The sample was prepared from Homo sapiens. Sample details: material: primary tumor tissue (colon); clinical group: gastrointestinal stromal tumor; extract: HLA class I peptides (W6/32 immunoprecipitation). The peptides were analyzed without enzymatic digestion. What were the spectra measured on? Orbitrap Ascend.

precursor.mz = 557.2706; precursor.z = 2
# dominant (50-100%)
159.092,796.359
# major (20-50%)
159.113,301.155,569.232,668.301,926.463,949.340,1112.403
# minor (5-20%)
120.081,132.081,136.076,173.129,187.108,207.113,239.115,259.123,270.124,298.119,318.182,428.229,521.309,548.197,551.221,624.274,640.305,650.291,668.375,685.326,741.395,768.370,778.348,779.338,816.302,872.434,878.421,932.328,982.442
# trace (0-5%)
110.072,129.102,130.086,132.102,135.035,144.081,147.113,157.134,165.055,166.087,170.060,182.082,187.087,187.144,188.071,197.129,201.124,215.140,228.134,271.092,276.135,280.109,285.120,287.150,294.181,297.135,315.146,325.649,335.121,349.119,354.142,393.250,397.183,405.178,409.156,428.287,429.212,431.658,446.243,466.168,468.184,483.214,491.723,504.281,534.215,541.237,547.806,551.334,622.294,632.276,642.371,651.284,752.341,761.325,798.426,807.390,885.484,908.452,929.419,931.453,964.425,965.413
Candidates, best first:
  HTDNTVQWL - 0.99
Intensity explained: 45%
Bonds covered: 7 of 8
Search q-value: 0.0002
Source protein: Ras GTPase-activating-like protein IQGAP2 (IQGAP2, Q13576)
Residues: 109-117
Fragment annotation: immonium H at 110.072 | y1 at 132.102 | immonium W at 159.092 | TV-CO internal at 173.129 | TV internal at 201.124 | VQ internal at 228.134 | b2 at 239.115 | b5 2+ at 285.120 | QW-CO internal at 287.150 | QW internal at 315.146 | y2 at 318.182 | b6-H2O 2+ at 325.649 | b3 at 354.142 | y3-H2O at 428.229 | y3-NH3 at 429.212 | y3 at 446.243 | b4 at 468.184 | b8-NH3 2+ at 483.214 | b8 2+ at 491.723 | a5 at 541.237 | b5-H2O at 551.221 | b5 at 569.232 | a6 at 640.305 | b6-H2O at 650.291 | b6 at 668.301 | a7 at 768.370 | b7-H2O at 778.348 | b7-NH3 at 779.338 | b7 at 796.359 | b8-H2O at 964.425 | b8-NH3 at 965.413 | b8 at 982.442